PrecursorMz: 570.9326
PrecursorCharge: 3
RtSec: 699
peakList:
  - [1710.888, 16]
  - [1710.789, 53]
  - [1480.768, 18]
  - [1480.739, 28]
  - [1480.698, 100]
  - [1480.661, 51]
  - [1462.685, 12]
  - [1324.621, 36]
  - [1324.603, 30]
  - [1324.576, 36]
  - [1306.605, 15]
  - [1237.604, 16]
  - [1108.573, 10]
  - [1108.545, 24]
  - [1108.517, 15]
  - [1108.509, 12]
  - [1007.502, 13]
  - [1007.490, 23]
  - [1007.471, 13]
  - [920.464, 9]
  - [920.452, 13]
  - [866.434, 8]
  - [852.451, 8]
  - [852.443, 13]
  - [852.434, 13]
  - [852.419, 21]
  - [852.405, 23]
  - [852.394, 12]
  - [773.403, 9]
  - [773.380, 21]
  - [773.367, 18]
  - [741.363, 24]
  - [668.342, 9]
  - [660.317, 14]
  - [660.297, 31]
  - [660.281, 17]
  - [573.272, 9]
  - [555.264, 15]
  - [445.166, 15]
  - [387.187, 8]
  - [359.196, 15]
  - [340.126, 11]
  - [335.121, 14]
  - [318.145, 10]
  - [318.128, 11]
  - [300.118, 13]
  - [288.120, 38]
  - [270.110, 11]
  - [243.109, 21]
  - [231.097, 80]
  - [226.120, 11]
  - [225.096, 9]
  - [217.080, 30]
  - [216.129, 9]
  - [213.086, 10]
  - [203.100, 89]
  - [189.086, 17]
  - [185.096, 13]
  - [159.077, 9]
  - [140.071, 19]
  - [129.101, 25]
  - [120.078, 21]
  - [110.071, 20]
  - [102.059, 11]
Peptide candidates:
1) TEGVSETSFLSKSDHS (high, 99%)
Modified residues: none | Elemental formula: C71H111N19O30 | Error: +0.9 ppm | Share of listed intensity explained: 55% | Bond coverage: 11 of 15 | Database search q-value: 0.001
Fragment matches: 1480.698 (y14), 203.100 (a2), 231.097 (b2), 1710.789 (p), 288.120 (b3), 660.297 (y6), 1324.603 (y12), 217.080 (int SE), 773.380 (y7), 120.078 (imm F), 243.109 (y2), 110.071 (imm H), 189.086 (int TS), 359.196 (a4), 555.264 (y5-H2O), 1306.605 (y12-H2O), 445.166 (y4), 1108.517 (y10), 300.118 (int SET-H2O), 1007.471 (y9), 920.452 (y8), 1462.685 (y14-H2O), 318.128 (int SET), 340.126 (y3-H2O), 270.110 (b3-H2O), 213.086 (b2-H2O), 573.272 (y5), 225.096 (y2-H2O), 387.187 (b4)

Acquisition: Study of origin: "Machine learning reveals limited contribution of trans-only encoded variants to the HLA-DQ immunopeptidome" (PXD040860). The biological material was derived from Homo sapiens. The sample: run type: fraction series; strain: IHW09060; material: HLA-homozygous B lymphoblastoid cells; medium: RPMI with 15% fetal bovine serum and sodium pyruvate; extract: HLA-DQ-bound peptides (SPVL3 antibody affinity eluate); fraction: RP-HPLC fraction 18. Peptides analyzed as is, no protease digest. Data were collected on TripleTOF 5600.